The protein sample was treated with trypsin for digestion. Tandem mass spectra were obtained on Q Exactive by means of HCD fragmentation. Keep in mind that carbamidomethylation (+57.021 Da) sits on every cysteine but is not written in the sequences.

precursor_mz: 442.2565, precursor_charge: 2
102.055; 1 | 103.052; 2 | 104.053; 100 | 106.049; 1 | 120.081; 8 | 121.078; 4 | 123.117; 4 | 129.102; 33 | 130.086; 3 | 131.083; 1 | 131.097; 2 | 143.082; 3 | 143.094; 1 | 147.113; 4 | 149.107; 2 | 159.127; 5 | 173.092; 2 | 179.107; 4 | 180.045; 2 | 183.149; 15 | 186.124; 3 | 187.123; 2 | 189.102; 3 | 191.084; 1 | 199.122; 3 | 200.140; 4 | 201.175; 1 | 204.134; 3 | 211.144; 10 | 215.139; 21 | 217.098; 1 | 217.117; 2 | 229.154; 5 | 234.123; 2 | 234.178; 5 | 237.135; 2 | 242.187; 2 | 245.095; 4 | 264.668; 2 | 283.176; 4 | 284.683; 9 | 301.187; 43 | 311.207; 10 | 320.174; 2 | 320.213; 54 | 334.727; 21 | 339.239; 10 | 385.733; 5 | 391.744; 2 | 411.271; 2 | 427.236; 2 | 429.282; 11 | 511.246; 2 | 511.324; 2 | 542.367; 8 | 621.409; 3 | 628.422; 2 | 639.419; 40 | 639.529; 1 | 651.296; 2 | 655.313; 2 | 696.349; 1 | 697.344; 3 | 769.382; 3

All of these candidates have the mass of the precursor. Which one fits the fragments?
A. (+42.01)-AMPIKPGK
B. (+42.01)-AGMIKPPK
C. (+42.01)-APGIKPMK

A
b and y ion matches: 9 for A, 2 for B and 2 for C.

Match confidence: high
Interpreted peaks: 104.05 -> imm. M, 129.10 -> y1-H2O, 130.09 -> y1-NH3, 147.11 -> y1, 183.15 -> internal PI-CO, 186.12 -> y2-H2O, 204.13 -> y2, 211.14 -> internal PI, 217.10 -> a2, 242.19 -> internal IK, 245.10 -> b2, 283.18 -> y3-H2O, 301.19 -> y3, 320.21 -> y6^2, 339.24 -> internal PIK, 385.73 -> y7^2, 411.27 -> y4-H2O, 429.28 -> y4, 542.37 -> y5, 639.42 -> y6